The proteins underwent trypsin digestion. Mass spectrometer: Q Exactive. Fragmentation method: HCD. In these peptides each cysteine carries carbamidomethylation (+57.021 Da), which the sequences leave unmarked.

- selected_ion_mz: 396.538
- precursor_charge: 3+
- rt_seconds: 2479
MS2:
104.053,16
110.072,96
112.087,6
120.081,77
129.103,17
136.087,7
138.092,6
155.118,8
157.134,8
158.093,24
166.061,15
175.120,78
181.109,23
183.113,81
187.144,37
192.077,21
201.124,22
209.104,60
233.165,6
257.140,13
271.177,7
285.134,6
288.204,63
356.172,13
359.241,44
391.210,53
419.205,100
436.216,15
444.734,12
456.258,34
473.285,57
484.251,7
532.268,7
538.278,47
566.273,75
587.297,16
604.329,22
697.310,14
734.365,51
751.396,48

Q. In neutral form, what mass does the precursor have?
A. 1186.592 Da, the result of (m/z minus 1.00728) times 3.

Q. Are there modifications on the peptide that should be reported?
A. Modifications to report: none.

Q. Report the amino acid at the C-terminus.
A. Arginine, written R.

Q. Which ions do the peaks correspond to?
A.
* 175.120 = y1
* 288.204 = y2
* 359.241 = y3
* 473.285 = y4
* 604.329 = y5
* 751.396 = y6
* 444.734 = y7++
* 158.093 = y1-NH3
* 271.177 = y2-NH3
* 456.258 = y4-NH3
* 587.297 = y5-NH3
* 734.365 = y6-NH3
* 436.216 = y7-NH3++
* 419.205 = b4-H2O
* 566.273 = b5-H2O
* 697.310 = b6-H2O
* 201.124 = a2
* 181.109 = int AH-CO
* 209.104 = int AH
* 257.140 = int HF-CO
* 285.134 = int HF
* 356.172 = int AHF
* 104.053 = M immonium
* 110.072 = H immonium
* 112.087 = R-NH3 immonium
* 120.081 = F immonium

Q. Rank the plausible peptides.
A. EVAHFMNALR (very high)

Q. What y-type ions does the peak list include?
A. y1, y2, y3, y4, y5, y6 and y7.

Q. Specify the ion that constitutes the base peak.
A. The signal at m/z 419.205 is annotated b4-H2O: the first 4 residues (EVAH), charge 1+ after loss of water.